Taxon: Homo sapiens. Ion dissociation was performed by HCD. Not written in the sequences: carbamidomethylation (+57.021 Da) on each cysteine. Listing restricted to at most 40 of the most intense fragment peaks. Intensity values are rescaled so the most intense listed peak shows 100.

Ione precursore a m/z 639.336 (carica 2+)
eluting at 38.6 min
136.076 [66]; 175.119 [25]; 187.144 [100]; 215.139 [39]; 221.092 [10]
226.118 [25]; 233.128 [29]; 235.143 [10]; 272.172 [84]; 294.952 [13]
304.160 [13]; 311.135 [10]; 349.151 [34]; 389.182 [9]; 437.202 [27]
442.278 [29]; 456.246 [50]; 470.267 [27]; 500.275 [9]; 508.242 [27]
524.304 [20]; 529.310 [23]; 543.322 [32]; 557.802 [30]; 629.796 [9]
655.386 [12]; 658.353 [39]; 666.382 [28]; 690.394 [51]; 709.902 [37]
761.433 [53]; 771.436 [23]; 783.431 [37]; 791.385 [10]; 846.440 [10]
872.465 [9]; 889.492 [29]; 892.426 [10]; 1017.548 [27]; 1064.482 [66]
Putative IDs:
  YPQQAFTGIPR [99%]
Modifications: none
Molecular formula: C59H88N16O16
Calculated monoisotopic mass: 1276.6564 Da
Matched intensity: 42%
Bonds covered: 9 of 10
Organism: Homo sapiens
Observed mass: 1276.657 Da
Order not fixed by the main ion series: G8-I9
Peaks accounted for:
immonium Y	136.08
y1	175.12
internal PQ	226.12
a2	233.13
y2	272.17
b3	389.18
y4	442.28
y9-H2O²⁺	500.28
y5	543.32
y10²⁺	557.80
y6	690.39
y7	761.43
y8-NH3	872.47
y8	889.49
y9	1017.55